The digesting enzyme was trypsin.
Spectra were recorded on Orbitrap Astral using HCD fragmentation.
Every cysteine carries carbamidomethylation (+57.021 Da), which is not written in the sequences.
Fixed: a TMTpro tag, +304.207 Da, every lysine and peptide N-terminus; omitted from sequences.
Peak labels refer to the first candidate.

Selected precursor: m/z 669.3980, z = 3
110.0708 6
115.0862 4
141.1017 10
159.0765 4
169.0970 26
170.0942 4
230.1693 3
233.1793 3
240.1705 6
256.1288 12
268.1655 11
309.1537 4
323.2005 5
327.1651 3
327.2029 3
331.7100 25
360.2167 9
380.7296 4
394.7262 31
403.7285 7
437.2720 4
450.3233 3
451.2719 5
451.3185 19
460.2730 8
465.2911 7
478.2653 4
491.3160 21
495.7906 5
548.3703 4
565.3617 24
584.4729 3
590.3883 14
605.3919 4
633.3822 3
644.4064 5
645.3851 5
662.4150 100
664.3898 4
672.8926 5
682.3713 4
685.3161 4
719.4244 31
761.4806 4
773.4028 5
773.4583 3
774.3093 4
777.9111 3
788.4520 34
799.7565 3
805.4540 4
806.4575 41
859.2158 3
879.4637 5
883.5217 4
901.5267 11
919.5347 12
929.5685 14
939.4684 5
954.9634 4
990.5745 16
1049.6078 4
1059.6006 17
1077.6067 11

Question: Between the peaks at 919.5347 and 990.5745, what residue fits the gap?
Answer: The interval measures 71.0398 and matches alanine (A), residue mass 71.0371.

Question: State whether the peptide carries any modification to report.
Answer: No modification to report.

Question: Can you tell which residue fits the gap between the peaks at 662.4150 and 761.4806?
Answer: The spacing of 99.0656 matches valine (V), whose residue mass is 99.0684.

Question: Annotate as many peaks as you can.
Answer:
- 451.3185: y(1)+ +K
- 565.3617: y(2)+ +N
- 662.4150: y(3)+ +P
- 331.7100: y(3)++
- 761.4806: y(4)+ +V
- 929.5685: y(6)+ +PA
- 465.2911: y(6)++
- 491.3160: b(2)+ +SV
- 590.3883: b(3)+ +V
- 719.4244: b(4)+ +E
- 806.4575: b(5)+ +S
- 919.5347: b(6)+ +I
- 990.5745: b(7)+ +A
- 1077.6067: b(8)+ +S
- 644.4064: y(3)-H2O+
- 645.3851: y(3)-NH3+
- 323.2005: y(3)-NH3++
- 788.4520: b(5)-H2O+
- 901.5267: b(6)-H2O+
- 1059.6006: b(8)-H2O+
- 1049.6078: a(8)+
- 141.1017: internal PA-CO
- 159.0765: internal AS
- 169.0970: internal PA
- 256.1288: internal ASP
- 268.1655: internal PAV
- 327.1651: internal ASPA

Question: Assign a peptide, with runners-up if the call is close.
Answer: SVVESIASPAVPNK, probability 99%

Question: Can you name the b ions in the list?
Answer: b2, b3, b4, b5, b6, b7 and b8.

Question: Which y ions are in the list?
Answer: y1, y2, y3, y4 and y6.